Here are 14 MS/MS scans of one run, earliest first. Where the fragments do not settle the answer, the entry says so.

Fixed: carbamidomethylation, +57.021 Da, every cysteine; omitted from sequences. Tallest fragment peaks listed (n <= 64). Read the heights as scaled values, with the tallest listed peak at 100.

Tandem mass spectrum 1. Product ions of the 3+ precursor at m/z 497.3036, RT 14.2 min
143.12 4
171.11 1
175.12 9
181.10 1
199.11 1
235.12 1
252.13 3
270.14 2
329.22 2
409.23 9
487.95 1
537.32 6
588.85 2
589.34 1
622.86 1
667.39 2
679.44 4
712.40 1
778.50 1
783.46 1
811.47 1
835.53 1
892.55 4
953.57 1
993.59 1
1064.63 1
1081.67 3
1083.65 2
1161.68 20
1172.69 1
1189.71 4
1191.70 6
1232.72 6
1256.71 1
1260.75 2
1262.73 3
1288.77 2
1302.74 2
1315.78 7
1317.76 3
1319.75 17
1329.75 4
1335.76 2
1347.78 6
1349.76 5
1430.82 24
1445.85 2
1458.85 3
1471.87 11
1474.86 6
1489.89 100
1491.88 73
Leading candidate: no peptide assigned

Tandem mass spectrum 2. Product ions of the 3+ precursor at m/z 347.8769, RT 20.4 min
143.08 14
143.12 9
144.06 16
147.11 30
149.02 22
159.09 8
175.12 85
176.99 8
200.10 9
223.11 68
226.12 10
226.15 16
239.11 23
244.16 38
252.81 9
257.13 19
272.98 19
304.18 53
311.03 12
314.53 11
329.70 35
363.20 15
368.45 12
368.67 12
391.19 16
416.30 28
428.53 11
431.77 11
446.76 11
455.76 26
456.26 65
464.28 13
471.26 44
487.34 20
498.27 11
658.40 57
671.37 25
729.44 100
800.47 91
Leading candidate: LQAAGNAVK[Methyl]R (90%)
What each peak is: 143.08 is internal-AA; 175.12 is y1; 200.10 is internal-QA; 329.70 is y6(2+); 416.30 is y3; 456.26 is y9-17(2+); 487.34 is y4; 658.40 is y6; 729.44 is y7; 800.47 is y8

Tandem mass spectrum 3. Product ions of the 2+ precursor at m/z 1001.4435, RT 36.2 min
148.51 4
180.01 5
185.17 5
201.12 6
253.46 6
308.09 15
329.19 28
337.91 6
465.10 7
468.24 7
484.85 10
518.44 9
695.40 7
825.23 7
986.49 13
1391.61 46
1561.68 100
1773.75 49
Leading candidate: DIPDP[Oxidation]GP[Oxidation]P[Oxidation]GDQGPP[Oxidation]GPDGPR (10%); or DIPDP[Oxidation]GPP[Oxidation]GDQGP[Oxidation]P[Oxidation]GPDGPR (10%); or DIPDP[Oxidation]GPP[Oxidation]GDQGPP[Oxidation]GP[Oxidation]DGPR (10%)
What each peak is for the leading candidate: 201.12 is a2; 329.19 is y3; 1391.61 is y14; 1561.68 is y16; 1773.75 is y18

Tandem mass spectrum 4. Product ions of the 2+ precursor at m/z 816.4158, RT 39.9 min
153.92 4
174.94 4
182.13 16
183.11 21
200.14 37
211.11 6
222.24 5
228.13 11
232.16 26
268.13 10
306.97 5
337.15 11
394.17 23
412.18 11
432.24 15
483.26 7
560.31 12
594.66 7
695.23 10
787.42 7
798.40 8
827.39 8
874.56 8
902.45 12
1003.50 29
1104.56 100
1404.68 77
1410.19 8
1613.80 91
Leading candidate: QVGSGVTTDQVQAEAK[Methyl] (35%)
What each peak is: 200.14 is a2; 211.11 is b2-17; 228.13 is b2; 232.16 is y2; 268.13 is b3-17; 412.18 is b5-17; 432.24 is y4; 560.31 is y5; 787.42 is y7; 827.39 is b9-18; 902.45 is y8; 1003.50 is y9; 1104.56 is y10; 1404.68 is y14

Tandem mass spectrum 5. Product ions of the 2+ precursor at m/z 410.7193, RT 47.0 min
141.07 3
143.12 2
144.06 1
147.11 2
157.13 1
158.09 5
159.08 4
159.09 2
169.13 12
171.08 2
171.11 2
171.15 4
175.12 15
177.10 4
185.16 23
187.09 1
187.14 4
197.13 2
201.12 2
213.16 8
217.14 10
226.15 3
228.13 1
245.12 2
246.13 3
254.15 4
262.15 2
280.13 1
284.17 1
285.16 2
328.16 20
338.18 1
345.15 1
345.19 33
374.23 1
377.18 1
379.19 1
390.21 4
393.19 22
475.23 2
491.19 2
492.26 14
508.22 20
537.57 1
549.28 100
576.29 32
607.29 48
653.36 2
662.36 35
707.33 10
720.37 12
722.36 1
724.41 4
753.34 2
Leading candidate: GTLGFP[Oxidation]GR (75%)
What each peak is: 141.07 is b2-18; 143.12 is internal-LG-28; 158.09 is y1-17; 159.08 is b2; 171.08 is internal-P[Oxidation]G; 171.11 is internal-LG; 175.12 is y1; 254.15 is b3-18; 328.16 is y3-17; 345.19 is y3; 475.23 is y4-17; 492.26 is y4; 549.28 is y5; 662.36 is y6

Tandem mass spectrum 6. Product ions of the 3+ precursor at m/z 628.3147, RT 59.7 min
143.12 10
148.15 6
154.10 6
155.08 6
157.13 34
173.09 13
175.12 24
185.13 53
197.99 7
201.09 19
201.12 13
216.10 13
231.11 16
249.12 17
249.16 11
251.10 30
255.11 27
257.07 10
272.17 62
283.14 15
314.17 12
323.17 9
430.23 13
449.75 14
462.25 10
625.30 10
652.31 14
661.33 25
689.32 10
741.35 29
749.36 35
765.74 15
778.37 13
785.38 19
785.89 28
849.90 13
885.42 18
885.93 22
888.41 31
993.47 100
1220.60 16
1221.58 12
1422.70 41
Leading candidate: IAEFTTNLTE[Methyl]EEEKSK (50%); or IAEFTTNLTEEEEKSK[Methyl] (15%); or IAEFTTNLTEEEEK[Methyl]SK (10%)
What each peak is for the leading candidate: 157.13 is a2; 173.09 is internal-AE-28; 185.13 is b2; 201.09 is internal-AE; 216.10 is internal-TN; 231.11 is internal-FT-18; 249.12 is internal-FT; 314.17 is b3; 430.23 is internal-TTNL; 652.31 is y11-18(2+); 661.33 is y11(2+); 749.36 is y6; 785.38 is y13(2+); 849.90 is y14(2+); 885.42 is y15(2+); 993.47 is y8; 1220.60 is y10; 1422.70 is y12

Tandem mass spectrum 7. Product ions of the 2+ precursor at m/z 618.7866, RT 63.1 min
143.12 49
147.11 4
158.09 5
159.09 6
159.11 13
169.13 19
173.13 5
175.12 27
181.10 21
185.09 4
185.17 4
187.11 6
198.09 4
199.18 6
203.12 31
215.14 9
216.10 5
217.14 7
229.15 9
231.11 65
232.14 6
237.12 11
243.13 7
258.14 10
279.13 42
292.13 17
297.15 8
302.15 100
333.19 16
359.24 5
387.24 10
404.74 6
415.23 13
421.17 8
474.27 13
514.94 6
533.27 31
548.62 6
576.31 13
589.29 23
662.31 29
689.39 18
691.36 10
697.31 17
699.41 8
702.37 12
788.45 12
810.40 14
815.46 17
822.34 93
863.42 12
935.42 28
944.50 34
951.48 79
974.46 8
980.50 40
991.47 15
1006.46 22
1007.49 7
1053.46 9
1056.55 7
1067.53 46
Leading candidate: [Delta:H(2)C(2)]-FGALCEAETGR (85%)
What each peak is: 158.09 is y1-17; 175.12 is y1; 203.12 is a2; 231.11 is b2; 232.14 is y2; 302.15 is b3; 333.19 is y3; 387.24 is a4; 415.23 is b4; 533.27 is y5; 662.31 is y6; 822.34 is y7; 935.42 is y8; 1006.46 is y9

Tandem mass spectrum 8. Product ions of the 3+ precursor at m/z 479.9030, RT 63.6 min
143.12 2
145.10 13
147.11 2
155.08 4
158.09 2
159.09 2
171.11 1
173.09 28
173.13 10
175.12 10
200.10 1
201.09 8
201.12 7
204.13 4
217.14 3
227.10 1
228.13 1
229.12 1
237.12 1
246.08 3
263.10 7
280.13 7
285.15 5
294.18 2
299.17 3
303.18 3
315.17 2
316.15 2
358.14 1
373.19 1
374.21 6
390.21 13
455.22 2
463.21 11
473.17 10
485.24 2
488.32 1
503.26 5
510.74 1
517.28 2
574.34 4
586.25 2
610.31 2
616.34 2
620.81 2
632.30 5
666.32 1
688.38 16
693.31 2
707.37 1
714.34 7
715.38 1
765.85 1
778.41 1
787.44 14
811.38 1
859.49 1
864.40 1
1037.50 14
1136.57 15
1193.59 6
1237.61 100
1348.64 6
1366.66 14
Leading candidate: not identified

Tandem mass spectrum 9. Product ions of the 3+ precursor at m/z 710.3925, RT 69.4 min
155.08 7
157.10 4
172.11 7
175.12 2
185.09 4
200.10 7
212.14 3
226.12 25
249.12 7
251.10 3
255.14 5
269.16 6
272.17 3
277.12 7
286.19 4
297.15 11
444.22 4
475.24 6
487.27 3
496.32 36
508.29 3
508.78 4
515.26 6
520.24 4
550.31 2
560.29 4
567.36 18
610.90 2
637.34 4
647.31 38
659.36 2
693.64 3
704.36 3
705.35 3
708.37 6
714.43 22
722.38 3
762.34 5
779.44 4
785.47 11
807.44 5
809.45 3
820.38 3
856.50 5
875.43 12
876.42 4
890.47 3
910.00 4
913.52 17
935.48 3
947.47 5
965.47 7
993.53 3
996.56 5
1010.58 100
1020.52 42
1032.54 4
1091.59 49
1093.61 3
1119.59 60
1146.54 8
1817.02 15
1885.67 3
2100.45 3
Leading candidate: SPQPARPGSAAVPGAAFAPIPR[Methyl] (75%)
What each peak is: 155.08 is internal-PG; 157.10 is a2; 172.11 is y1-17; 185.09 is b2; 200.10 is internal-GAA; 226.12 is internal-PQ; 269.16 is y2-17; 286.19 is y2; 297.15 is internal-QPA; 444.22 is internal-PGAAF; 475.24 is b10(2+); 496.32 is y4; 515.26 is internal-PGAAFA; 550.31 is internal-PQPAR; 560.29 is b12(2+); 567.36 is y5; 637.34 is b6; 708.37 is b16(2+); 714.43 is y6; 785.47 is y7; 856.50 is y8; 913.52 is y9; 1010.58 is y10; 1020.52 is b11; 1091.59 is a12; 1119.59 is b12; 1817.02 is y19

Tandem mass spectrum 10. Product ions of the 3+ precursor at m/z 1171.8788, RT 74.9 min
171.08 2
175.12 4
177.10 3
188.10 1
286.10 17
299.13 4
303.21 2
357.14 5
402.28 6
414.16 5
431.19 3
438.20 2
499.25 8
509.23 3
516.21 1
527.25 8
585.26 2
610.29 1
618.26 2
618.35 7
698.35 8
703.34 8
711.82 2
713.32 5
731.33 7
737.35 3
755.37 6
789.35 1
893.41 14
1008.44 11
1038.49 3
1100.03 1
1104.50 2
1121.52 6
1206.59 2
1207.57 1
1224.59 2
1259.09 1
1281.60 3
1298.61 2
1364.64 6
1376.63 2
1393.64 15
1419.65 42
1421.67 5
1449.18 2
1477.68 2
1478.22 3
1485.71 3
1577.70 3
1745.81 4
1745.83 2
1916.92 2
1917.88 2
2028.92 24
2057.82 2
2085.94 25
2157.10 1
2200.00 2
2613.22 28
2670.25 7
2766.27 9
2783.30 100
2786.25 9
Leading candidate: GFP[Oxidation]GDAGLP[Oxidation]GPP[Oxidation]GFLGP[Oxidation]P[Oxidation]GPAGTP[Oxidation]GQIDCDTDVKR (65%)
What each peak is: 171.08 is internal-P[Oxidation]G; 175.12 is y1; 177.10 is a2; 286.10 is internal-P[Oxidation]GD; 299.13 is internal-P[Oxidation]GQ; 303.21 is y2; 357.14 is internal-P[Oxidation]GDA; 402.28 is y3; 414.16 is internal-P[Oxidation]GDAG; 438.20 is internal-P[Oxidation]GPP[Oxidation]G; 509.23 is internal-P[Oxidation]P[Oxidation]GPAG; 527.25 is internal-P[Oxidation]GQID; 585.26 is internal-P[Oxidation]GPP[Oxidation]GF; 618.26 is b7; 618.35 is y5; 703.34 is a8; 713.32 is b8-18; 731.33 is b8; 789.35 is y14(2+); 893.41 is y7; 1008.44 is y8; 1100.03 is y21(2+); 1104.50 is y9-17; 1121.52 is y9; 1298.61 is y25-17(2+); 1419.65 is y12; 1485.71 is b16; 1577.70 is y14; 1745.81 is y16; 2028.92 is y19; 2085.94 is y20; 2613.22 is y25; 2670.25 is y26; 2766.27 is y27-17; 2783.30 is y27

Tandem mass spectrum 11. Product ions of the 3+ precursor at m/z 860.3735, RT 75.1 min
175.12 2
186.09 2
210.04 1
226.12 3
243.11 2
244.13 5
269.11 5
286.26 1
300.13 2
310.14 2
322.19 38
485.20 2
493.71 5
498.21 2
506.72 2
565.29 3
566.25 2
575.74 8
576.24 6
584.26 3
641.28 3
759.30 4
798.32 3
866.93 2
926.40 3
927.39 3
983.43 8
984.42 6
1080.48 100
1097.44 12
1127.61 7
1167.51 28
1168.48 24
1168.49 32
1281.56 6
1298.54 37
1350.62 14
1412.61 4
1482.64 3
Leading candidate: MHTGAGDQGGGQALMSPGSCLEDFR (99%)
What each peak is: 175.12 is y1; 186.09 is internal-QG; 243.11 is internal-QGG; 269.11 is b2; 300.13 is internal-QGGG; 322.19 is y2; 485.20 is b11(2+); 498.21 is b5; 566.25 is y4; 575.74 is b13-18(2+); 576.24 is b13-17(2+); 584.26 is y10(2+); 641.28 is b14(2+); 798.32 is b8; 926.40 is y7; 983.43 is y8; 1080.48 is y9; 1097.44 is b12; 1167.51 is y10; 1168.48 is b13; 1281.56 is b14; 1298.54 is y11; 1412.61 is b15; 1482.64 is y13

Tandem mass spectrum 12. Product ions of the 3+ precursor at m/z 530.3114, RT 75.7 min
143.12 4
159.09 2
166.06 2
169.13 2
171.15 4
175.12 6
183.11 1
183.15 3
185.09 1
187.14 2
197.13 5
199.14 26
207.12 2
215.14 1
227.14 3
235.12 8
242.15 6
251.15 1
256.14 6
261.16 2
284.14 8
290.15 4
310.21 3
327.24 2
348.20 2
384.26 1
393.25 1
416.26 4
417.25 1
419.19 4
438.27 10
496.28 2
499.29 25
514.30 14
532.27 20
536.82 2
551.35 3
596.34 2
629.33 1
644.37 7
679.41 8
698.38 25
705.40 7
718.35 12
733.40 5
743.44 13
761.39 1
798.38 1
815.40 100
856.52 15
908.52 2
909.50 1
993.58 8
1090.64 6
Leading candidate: AGK[Methyl]LDPHLVLDQLR (85%)
What each peak is: 175.12 is y1; 348.20 is internal-PHL; 384.26 is b4; 416.26 is y3; 499.29 is b5; 536.82 is y9-18(2+); 596.34 is b6; 644.37 is y5; 705.40 is a7; 733.40 is b7; 743.44 is y6; 856.52 is y7; 993.58 is y8; 1090.64 is y9

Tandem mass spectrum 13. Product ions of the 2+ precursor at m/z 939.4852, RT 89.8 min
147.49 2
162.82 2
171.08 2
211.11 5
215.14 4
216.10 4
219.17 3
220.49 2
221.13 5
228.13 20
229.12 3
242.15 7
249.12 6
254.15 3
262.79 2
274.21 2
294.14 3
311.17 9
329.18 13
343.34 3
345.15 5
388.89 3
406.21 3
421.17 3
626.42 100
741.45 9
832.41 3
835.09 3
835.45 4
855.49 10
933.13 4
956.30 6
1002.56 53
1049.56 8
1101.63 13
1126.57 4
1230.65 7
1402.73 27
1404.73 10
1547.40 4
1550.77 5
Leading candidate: LNTFGDEVFNDPK[Acetyl]VLK (55%); or LNTFGDEVFNDPKVLK[Acetyl] (35%)
What each peak is for the leading candidate: 211.11 is b2-17; 216.10 is internal-NT; 221.13 is internal-TF-28; 228.13 is b2; 229.12 is internal-EV; 249.12 is internal-TF; 311.17 is b3-18; 329.18 is b3; 421.17 is internal-TFGD; 626.42 is y5; 741.45 is y6; 855.49 is y7; 1002.56 is y8; 1101.63 is y9; 1402.73 is y12

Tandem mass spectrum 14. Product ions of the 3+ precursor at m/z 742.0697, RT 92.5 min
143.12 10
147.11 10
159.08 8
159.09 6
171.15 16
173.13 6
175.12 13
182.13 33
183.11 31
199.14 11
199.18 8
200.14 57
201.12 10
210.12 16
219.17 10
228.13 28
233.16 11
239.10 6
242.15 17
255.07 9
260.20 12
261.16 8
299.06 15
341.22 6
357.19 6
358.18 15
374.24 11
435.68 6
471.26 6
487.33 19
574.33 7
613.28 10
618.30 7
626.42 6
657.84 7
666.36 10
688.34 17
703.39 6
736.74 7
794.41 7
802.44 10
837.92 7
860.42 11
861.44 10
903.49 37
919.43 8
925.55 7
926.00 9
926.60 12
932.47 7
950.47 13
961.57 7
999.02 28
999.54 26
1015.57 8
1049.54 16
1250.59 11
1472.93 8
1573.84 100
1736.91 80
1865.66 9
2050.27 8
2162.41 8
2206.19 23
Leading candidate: QVFLYPEK[Methyl]DEPTYILNIK (25%); or QVFLYPEKDE[Methyl]PTYILNIK (5%); or QVFLYPEKD[Methyl]EPTYILNIK (5%)
What each peak is for the leading candidate: 147.11 is y1; 200.14 is a2; 210.12 is b2-18; 228.13 is b2; 233.16 is internal-FL-28; 260.20 is y2; 261.16 is internal-FL; 341.22 is internal-ILN; 357.19 is b3-18; 358.18 is b3-17; 374.24 is y3; 471.26 is b4-17; 487.33 is y4; 613.28 is internal-PEK[Methyl]DE; 860.42 is b7-17; 961.57 is y8; 999.02 is y16(2+); 1573.84 is y13; 1736.91 is y14

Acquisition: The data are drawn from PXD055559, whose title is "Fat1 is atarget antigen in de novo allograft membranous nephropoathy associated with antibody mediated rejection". The sample originates from Homo sapiens. Conditions of this sample: material: kidney allograft glomeruli (laser-microdissected, FFPE). The sample was digested using trypsin. The instrument in this experiment was Q Exactive.